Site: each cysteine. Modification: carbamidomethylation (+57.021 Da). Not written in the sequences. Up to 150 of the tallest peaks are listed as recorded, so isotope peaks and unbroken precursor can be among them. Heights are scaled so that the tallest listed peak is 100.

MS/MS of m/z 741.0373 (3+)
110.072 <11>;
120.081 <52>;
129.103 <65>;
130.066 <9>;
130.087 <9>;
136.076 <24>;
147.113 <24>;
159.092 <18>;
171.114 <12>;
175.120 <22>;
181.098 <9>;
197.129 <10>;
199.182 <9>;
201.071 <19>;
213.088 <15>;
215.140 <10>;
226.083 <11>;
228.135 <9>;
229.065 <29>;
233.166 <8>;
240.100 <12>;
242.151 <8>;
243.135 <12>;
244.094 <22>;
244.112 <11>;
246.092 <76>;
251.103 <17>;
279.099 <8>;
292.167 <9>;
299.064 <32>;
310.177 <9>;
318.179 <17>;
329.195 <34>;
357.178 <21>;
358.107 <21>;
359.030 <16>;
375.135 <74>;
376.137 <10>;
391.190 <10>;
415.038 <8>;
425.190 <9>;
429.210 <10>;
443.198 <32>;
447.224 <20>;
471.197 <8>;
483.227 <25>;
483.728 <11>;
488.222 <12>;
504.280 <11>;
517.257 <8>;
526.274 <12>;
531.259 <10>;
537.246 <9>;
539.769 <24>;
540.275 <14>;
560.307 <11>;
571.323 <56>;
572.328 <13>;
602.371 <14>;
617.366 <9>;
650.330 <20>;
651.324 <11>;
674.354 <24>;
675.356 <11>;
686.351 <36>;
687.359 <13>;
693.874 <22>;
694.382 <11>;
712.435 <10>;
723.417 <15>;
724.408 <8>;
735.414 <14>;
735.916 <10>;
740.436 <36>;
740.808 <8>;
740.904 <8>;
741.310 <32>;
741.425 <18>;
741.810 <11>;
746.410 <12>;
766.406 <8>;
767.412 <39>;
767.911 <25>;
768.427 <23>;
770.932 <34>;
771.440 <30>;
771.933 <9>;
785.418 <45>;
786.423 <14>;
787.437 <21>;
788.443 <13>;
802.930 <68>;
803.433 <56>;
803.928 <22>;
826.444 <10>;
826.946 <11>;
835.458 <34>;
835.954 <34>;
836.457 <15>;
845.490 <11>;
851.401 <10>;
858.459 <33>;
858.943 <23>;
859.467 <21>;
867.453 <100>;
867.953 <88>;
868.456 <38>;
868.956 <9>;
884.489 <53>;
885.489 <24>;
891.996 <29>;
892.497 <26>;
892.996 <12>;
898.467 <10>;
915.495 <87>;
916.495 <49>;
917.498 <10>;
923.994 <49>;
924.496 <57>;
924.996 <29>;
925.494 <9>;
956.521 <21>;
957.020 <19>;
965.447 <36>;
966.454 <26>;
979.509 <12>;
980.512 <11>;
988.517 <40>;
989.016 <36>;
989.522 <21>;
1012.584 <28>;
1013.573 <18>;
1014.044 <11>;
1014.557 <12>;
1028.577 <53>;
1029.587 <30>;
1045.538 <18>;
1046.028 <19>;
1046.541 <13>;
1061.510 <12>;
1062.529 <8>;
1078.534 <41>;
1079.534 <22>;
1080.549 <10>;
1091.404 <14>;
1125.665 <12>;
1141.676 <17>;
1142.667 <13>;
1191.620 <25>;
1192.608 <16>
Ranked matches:
#1 MNELEAFNMLKVVLAPCIE - 90%
Elemental formula: C98H161N23O29S3
Monoisotopic mass: 2220.0993 Da
Explained intensity: 39%
Cleavages seen: 9 of 18
From protein: Probable methyltransferase-like protein 25 (METTL25, Q8N6Q8)
Protein positions: 541-559
Order taken from the database: N8-M9, K11-E19
Assigned peaks: Imm-F at 120.081, b2-NH3 at 229.065, y2-H2O at 243.135, b2 at 246.092, internal NEL at 357.178, b3-NH3 at 358.107, b3 at 375.135, b3 M+1 at 376.137, b4-NH3 at 471.197, b4 at 488.222, y12 2+ at 693.874, y12 2+ M+1 at 694.382, y13 2+ at 767.412, y13 2+ M+1 at 767.911, y14 2+ at 802.930, y14 2+ M+1 at 803.433, y14 2+ M+2 at 803.928, y15-H2O 2+ at 858.459, y15-NH3 2+ at 858.943, y15 2+ at 867.453, y15 2+ M+1 at 867.953, y15 2+ M+2 at 868.456, y15 2+ M+3 at 868.956, y16-NH3 2+ at 915.495, y16 2+ at 923.994, y16 2+ M+1 at 924.496, y16 2+ M+2 at 924.996, y16 2+ M+3 at 925.494, y17-H2O 2+ at 979.509, y17 2+ at 988.517, y17 2+ M+1 at 989.016, y17 2+ M+2 at 989.522, y9 at 1028.577, y9 M+1 at 1029.587, y18 2+ at 1045.538, y10 at 1141.676

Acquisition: Organism of origin: Homo sapiens. Precursors were fragmented using HCD.